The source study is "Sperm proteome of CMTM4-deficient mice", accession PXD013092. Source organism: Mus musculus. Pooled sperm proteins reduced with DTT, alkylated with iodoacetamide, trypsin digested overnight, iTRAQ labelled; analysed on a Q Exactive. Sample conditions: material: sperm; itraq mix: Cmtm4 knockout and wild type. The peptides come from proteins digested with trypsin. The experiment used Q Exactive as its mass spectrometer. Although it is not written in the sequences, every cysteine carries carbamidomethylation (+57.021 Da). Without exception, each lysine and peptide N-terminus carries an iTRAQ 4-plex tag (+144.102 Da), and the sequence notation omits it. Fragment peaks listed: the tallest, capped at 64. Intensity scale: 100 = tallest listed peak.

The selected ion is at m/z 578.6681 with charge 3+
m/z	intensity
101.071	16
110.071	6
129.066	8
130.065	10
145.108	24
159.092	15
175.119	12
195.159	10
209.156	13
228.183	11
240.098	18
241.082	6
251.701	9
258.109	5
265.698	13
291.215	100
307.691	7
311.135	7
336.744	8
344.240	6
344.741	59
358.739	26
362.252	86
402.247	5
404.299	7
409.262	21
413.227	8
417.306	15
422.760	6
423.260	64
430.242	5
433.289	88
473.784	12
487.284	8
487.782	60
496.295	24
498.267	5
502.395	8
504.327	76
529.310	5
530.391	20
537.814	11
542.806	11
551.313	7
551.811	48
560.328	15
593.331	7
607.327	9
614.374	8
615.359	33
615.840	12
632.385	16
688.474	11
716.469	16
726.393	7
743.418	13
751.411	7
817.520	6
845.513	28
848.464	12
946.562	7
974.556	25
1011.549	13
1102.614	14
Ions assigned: imm(Q) (101.071), whole tag (145.108), imm(W) (159.092), b1²⁺ (209.156), internal EQ-H2O (240.098), internal EQ (258.109), b2²⁺ (265.698), y1 (291.215), y2-H2O (344.240), b3²⁺ (358.739), y2 (362.252), b1 (417.306), b4²⁺ (423.260), y3 (433.289), b5²⁺ (487.782), a2 (502.395), y4 (504.327), b2 (530.391), b6-H2O²⁺ (542.806), b6²⁺ (551.811), b7-NH3²⁺ (607.327), y5-NH3 (615.359), b7²⁺ (615.840), y5 (632.385), a3 (688.474), b3 (716.469), y6-NH3 (743.418), a4 (817.520), b4 (845.513), a5 (946.562), b5 (974.556), b6 (1102.614)
Possible identities: {"KLWEEQQAAAK": "almost certain, 99%"}
Chemical formula: C70[13C]9H128N19[15N]3O21; Calculated monoisotopic mass: 1732.9837 Da; Error: -0.7 ppm; Intensity explained: 72%; Backbone bonds with an ion: 10 of 10; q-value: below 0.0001; Species: Mus musculus; Neutral mass: 1732.982 Da; Stretches of unproven order: none